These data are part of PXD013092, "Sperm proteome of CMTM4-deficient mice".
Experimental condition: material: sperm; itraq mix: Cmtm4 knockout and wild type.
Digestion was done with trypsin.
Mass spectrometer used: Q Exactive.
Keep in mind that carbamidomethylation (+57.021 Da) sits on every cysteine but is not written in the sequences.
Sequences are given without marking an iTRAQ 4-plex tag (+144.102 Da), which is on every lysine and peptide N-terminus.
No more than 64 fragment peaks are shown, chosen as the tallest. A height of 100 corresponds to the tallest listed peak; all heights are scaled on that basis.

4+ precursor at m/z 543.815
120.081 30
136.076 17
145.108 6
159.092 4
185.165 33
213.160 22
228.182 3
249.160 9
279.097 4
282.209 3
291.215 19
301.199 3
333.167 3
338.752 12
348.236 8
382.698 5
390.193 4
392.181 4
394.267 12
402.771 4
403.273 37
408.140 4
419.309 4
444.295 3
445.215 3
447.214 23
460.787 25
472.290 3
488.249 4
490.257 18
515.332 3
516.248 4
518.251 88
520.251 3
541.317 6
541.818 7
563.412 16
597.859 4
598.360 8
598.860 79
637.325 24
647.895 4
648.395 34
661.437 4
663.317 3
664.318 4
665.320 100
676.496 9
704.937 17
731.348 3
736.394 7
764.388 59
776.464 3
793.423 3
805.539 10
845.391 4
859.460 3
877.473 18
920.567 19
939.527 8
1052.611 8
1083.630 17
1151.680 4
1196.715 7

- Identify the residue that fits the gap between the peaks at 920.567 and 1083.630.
  Observed difference: 163.063. Matching residue: tyrosine (Y). Residue mass: 163.063.

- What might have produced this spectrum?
  GMGGAFVLVLYDEIKK (99%)

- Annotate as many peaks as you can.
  {"imm. F": 120.081, "imm. Y": 136.076, "whole tag": 145.108, "internal VL-CO": 185.165, "internal VL": 213.160, "internal YD": 279.097, "y2 2+": 282.209, "y1": 291.215, "y3 2+": 338.752, "b3": 390.193, "internal LYD": 392.181, "y4-H2O 2+": 394.267, "y4 2+": 403.273, "internal YDE": 408.140, "b4": 447.214, "y5 2+": 460.787, "a5": 490.257, "internal EIK": 515.332, "b5": 518.251, "y2": 563.412, "y7 2+": 598.860, "a6": 637.325, "y8 2+": 648.395, "b6": 665.320, "y3": 676.496, "y9 2+": 704.937, "a7": 736.394, "b7": 764.388, "y4": 805.539, "b8-H2O": 859.460, "b8": 877.473, "y5": 920.567, "y6": 1083.630, "y7": 1196.715}